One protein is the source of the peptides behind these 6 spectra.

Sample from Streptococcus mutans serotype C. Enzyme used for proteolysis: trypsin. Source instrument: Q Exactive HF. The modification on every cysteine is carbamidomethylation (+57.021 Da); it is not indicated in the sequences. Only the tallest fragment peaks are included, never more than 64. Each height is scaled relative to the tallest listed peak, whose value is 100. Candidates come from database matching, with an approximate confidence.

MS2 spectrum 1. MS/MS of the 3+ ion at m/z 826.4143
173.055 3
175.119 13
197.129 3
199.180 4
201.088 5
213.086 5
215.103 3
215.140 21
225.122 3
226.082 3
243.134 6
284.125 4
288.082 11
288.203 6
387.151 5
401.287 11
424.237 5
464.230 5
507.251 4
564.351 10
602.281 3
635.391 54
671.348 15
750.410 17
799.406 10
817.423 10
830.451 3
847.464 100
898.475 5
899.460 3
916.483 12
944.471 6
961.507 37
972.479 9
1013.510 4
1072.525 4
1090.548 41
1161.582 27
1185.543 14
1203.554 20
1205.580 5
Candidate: ELGNKFQVDGDLAENPDAYIIR
Chance of being right: 99%
Annotated peaks: y1+ = 175.12; y2+ = 288.20; y3+ = 401.29; y4+ = 564.35; y5+ = 635.39; y6+ = 750.41; y7+ = 847.46; y7++ = 424.24; y8+ = 961.51; y9+ = 1090.55; y10+ = 1161.58; b2+ = 243.13; b7+ = 817.42; b8+ = 916.48; b11+ = 1203.55; b11++ = 602.28; y7-NH3+ = 830.45; y8-NH3+ = 944.47; y9-H2O+ = 1072.53; b2-H2O+ = 225.12; b6-H2O+ = 671.35; b7-H2O+ = 799.41; b8-H2O+ = 898.48; b8-NH3+ = 899.46; b9-H2O+ = 1013.51; b9-H2O++ = 507.25; b11-H2O+ = 1185.54; a2+ = 215.14; int. DG = 173.06; int. AE = 201.09; int. PD = 213.09; int. VD = 215.10; int. PDA = 284.13; int. DGD = 288.08; int. VDGD = 387.15

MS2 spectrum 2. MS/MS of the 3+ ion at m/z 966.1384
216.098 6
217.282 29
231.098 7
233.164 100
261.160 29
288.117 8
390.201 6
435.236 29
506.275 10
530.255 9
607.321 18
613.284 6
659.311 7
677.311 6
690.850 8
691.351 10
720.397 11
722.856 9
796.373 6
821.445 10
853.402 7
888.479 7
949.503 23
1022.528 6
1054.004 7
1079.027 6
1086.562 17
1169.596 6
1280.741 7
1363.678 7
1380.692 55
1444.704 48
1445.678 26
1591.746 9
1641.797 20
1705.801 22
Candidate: FIETGEITNSVNFPNM[Oxidation]HQTLTAPYR
Chance of being right: 99%
Annotated peaks: y3+ = 435.24; y4+ = 506.28; y5+ = 607.32; y6+ = 720.40; y7+ = 821.45; y8+ = 949.50; y9+ = 1086.56; y12+ = 1444.70; y12++ = 722.86; y13+ = 1591.75; y13++ = 796.37; y14+ = 1705.80; y14++ = 853.40; y18++ = 1054.00; b2+ = 261.16; b3+ = 390.20; b6+ = 677.31; y10-CH4SO+ = 1169.60; y12-CH4SO+ = 1380.69; y12-CH4SO++ = 690.85; y14-CH4SO+ = 1641.80; b5-H2O+ = 530.26; b6-H2O+ = 659.31; a2+ = 233.16; int. TN = 216.10; int. ET = 231.10; int. ETG = 288.12; y12-CH4SO++ iso1 = 691.35

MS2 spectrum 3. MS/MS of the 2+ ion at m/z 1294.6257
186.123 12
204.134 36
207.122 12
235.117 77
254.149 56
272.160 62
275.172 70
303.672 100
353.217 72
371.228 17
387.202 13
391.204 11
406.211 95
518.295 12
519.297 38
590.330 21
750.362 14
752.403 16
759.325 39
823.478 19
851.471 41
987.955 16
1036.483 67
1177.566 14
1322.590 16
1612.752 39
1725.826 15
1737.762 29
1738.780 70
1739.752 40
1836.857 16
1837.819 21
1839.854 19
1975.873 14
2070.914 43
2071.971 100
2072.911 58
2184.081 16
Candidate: GITVFPHVGGSTEEAELNCAIMAGK
Chance of being right: 99%
Annotated peaks: y2+ = 204.13; y3+ = 275.17; y4+ = 406.21; y5+ = 519.30; y6+ = 590.33; y7+ = 750.36; y11+ = 1177.57; y17+ = 1737.76; y18+ = 1836.86; b3+ = 272.16; b4+ = 371.23; b5+ = 518.30; b7+ = 752.40; b8+ = 851.47; y2-H2O+ = 186.12; b3-H2O+ = 254.15; b4-H2O+ = 353.22; a8+ = 823.48; int. PH-CO = 207.12; int. PH = 235.12; int. AIMA = 387.20

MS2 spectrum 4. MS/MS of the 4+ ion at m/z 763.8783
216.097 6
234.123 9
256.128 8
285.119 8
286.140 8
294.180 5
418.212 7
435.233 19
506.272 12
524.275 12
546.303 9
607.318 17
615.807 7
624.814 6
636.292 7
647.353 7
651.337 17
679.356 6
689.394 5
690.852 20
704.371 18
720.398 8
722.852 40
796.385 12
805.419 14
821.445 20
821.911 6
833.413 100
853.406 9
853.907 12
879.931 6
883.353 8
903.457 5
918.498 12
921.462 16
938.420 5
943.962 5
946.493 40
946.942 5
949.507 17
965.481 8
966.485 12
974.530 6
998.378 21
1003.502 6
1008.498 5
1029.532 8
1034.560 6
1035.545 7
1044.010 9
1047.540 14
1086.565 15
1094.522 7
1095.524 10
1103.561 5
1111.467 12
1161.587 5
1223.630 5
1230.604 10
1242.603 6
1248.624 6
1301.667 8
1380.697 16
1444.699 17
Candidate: RFIETGEITNSVNFPNM[Oxidation]HQTLTAPYR
Chance of being right: 99%
Annotated peaks: y3+ = 435.23; y4+ = 506.27; y5+ = 607.32; y6+ = 720.40; y7+ = 821.45; y8+ = 949.51; y9+ = 1086.57; y12+ = 1444.70; y12++ = 722.85; y13++ = 796.39; y14++ = 853.41; b4+ = 546.30; b5+ = 647.35; b6+ = 704.37; b7+ = 833.41; b8+ = 946.49; b9+ = 1047.54; b9++ = 524.28; b10+ = 1161.59; b11+ = 1248.62; b11++ = 624.81; y3-NH3+ = 418.21; y12-CH4SO+ = 1380.70; y12-CH4SO++ = 690.85; b9-H2O+ = 1029.53; b11-H2O+ = 1230.60; b11-H2O++ = 615.81; a7+ = 805.42; a8+ = 918.50; int. TN = 216.10; y14++ iso1 = 853.91

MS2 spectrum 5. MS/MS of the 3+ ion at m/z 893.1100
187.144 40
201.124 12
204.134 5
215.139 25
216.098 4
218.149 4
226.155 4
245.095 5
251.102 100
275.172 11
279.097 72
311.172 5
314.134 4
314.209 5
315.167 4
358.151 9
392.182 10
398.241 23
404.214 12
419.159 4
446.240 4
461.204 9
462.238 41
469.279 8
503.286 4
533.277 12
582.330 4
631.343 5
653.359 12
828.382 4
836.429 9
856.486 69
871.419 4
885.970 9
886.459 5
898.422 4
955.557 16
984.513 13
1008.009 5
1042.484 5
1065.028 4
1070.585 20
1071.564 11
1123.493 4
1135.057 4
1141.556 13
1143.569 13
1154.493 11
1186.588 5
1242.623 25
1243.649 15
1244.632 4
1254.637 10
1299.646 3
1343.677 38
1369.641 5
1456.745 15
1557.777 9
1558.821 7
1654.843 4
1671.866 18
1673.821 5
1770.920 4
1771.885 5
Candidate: DYISANGWVNTLTGDDVPKQVEAGK
Chance of being right: 99%
Annotated peaks: y2+ = 204.13; y3+ = 275.17; y4+ = 404.21; y5+ = 503.29; y6+ = 631.34; y8+ = 856.49; y9+ = 955.56; y10+ = 1070.59; y12+ = 1242.62; y13+ = 1343.68; y14+ = 1456.75; y16+ = 1671.87; y16++ = 836.43; y17+ = 1770.92; y17++ = 885.97; y22++ = 1143.57; b2+ = 279.10; b3+ = 392.18; y9-H2O++ = 469.28; y16-NH3+ = 1654.84; y22-NH3++ = 1135.06; b4-H2O+ = 461.20; a2+ = 251.10; int. TL-CO = 187.14; int. IS = 201.12; int. TL = 215.14; int. NT = 216.10; int. PK = 226.16; int. VNT = 315.17; int. NGW = 358.15; int. PKQVEA = 653.36

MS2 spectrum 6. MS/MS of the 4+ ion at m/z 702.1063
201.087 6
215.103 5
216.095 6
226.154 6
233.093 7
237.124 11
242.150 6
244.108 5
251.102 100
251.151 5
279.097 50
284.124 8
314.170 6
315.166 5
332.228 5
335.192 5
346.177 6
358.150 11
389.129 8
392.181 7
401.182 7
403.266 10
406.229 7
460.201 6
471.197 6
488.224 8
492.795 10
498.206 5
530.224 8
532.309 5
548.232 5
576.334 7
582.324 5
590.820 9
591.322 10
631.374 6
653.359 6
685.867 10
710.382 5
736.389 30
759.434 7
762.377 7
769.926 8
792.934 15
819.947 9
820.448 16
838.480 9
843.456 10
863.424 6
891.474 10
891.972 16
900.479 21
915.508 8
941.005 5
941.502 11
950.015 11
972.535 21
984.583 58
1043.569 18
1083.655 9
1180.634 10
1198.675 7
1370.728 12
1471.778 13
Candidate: DYISANGWVNTLTGDDVPKQVEAGKK
Chance of being right: 99%
Annotated peaks: y3+ = 332.23; y4+ = 403.27; y5+ = 532.31; y6+ = 631.37; y7+ = 759.43; y9+ = 984.58; y9++ = 492.80; y10+ = 1083.66; y11+ = 1198.68; y13+ = 1370.73; y13++ = 685.87; y14+ = 1471.78; y14++ = 736.39; y15++ = 792.93; y16++ = 843.46; y17++ = 900.48; y18++ = 950.02; b2+ = 279.10; b3+ = 392.18; y17-H2O++ = 891.47; y17-NH3++ = 891.97; y18-H2O++ = 941.01; y18-NH3++ = 941.50; a2+ = 251.10; int. EA = 201.09; int. DV = 215.10; int. PK = 226.15; int. GW = 244.11; int. VNT = 315.17; int. NGW = 358.15; int. TGDD = 389.13; int. PKQVE = 582.32; int. PKQVEA = 653.36

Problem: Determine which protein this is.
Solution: D-3-phosphoglycerate dehydrogenase (IGS65_000500, A0AAX1K2S6).

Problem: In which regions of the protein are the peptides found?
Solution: ELGNKFQVDGDLAENPDAYIIR (18-39), DYISANGWVNTLTGDDVPKQVEAGK (102-126), DYISANGWVNTLTGDDVPKQVEAGKK (102-127), GITVFPHVGGSTEEAELNCAIMAGK (265-289), RFIETGEITNSVNFPNMHQTLTAPYR (293-318), FIETGEITNSVNFPNMHQTLTAPYR (294-318).

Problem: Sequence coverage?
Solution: 99 of 393 residues, which is 25%.